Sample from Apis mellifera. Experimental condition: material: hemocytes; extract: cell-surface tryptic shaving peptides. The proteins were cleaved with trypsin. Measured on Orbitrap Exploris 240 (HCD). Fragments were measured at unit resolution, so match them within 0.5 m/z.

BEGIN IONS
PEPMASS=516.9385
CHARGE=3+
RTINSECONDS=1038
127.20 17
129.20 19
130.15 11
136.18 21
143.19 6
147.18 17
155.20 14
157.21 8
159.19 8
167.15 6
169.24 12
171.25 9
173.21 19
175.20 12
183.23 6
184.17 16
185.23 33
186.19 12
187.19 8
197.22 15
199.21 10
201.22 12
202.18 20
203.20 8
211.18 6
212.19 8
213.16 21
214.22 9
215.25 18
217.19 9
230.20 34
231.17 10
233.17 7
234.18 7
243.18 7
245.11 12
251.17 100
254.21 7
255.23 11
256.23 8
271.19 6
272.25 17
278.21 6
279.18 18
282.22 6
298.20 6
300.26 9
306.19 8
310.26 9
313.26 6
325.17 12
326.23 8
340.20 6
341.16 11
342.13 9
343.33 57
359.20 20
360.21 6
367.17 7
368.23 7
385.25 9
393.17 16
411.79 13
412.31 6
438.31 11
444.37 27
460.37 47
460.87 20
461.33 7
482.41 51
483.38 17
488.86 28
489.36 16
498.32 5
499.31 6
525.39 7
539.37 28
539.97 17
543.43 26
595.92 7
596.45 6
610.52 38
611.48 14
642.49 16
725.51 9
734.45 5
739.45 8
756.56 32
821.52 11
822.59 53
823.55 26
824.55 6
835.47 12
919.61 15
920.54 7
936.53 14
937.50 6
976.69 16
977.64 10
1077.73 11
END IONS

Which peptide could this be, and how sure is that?
NDELTGPPDKPLPR
Match confidence: 99%

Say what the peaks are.
157.21 = y1-H2O; 175.20 = y1; 202.18 = a2; 212.19 = b2-H2O; 213.16 = b2-NH3; 230.20 = b2; 254.21 = y2-H2O; 255.23 = y2-NH3; 272.25 = y2; 341.16 = b3-H2O; 359.20 = b3; 360.21 = b3 M+1; 385.25 = y3; 411.79 = y7²⁺; 460.37 = y8²⁺; 482.41 = y4; 483.38 = y4 M+1; 488.86 = y9²⁺; 525.39 = b10-H2O²⁺; 539.37 = y10²⁺; 595.92 = y11²⁺; 610.52 = y5; 611.48 = y5 M+1; 725.51 = y6; 822.59 = y7; 823.55 = y7 M+1; 919.61 = y8; 920.54 = y8 M+1; 976.69 = y9; 977.64 = y9 M+1; 1077.73 = y10

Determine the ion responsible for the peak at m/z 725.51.
m/z 725.51 is identified as y6, representing the last 6 residues (DKPLPR), charge 1+.

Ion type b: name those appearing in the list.
b2 and b3.

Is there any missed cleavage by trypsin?
It has none.

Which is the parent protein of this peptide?
Abasic site processing protein HMCES (LOC408900, A0A7M7GXF1), residues 643 to 656.